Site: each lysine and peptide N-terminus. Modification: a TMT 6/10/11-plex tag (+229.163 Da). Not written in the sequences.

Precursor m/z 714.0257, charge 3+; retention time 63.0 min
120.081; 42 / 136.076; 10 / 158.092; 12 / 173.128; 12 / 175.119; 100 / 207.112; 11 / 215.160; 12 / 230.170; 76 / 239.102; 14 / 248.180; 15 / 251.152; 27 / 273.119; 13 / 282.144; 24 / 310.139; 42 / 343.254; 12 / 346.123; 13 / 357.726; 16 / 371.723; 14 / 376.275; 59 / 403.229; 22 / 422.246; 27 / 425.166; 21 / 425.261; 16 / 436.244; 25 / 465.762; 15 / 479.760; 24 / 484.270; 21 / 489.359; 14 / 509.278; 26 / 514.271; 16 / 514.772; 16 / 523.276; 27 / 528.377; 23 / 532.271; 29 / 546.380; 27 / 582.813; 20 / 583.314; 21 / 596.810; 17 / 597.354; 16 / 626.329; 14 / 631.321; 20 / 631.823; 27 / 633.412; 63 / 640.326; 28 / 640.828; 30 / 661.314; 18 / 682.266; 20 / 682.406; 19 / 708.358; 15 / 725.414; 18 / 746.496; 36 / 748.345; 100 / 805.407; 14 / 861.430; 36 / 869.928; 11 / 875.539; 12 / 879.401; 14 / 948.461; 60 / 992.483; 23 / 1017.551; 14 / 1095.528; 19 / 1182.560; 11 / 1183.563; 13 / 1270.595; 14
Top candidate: RDLQESSFSISEELDR
Est. probability: 0.99
Mods: only the fixed ones
Molecular formula: C87[13C]4H147N24[15N]O34
Mass error: -4.4 ppm
Bond coverage: 12 of 15
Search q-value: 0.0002
Protein's organism: Drosophila melanogaster
Residues whose order the peaks leave open: R1-D2, L3-Q4, L14-D15
Peak labels: 120.081 [imm F], 158.092 [y1-NH3], 175.119 [y1], 230.170 [cleaved tag], 251.152 [b2^2], 273.119 [y2-NH3], 346.123 [internal SEE], 371.723 [b4^2], 403.229 [y3], 436.244 [b5^2], 479.760 [b6^2], 484.270 [b2-NH3], 523.276 [b7^2], 532.271 [y4], 596.810 [b8^2], 597.354 [b3-NH3], 631.321 [b9-H2O^2], 631.823 [b9-H2O^2 iso1], 640.326 [b9^2], 640.828 [b9^2 iso1], 661.314 [y5], 708.358 [p-NH3^3], 725.414 [b4-NH3], 748.345 [y6], 861.430 [y7], 948.461 [y8], 1095.528 [y9], 1182.560 [y10], 1183.563 [y10 iso1]

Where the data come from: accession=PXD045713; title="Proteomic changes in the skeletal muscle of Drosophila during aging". Sample origin: Drosophila melanogaster. Experimental condition: run type: fraction series; strain: w1118; material: thorax (skeletal muscle), male; mixed conditions: age 1 week and 8 weeks; fraction: 2. Cleavage enzyme: trypsin. Mass spectrometer: Orbitrap Fusion. Fragmentation method: HCD.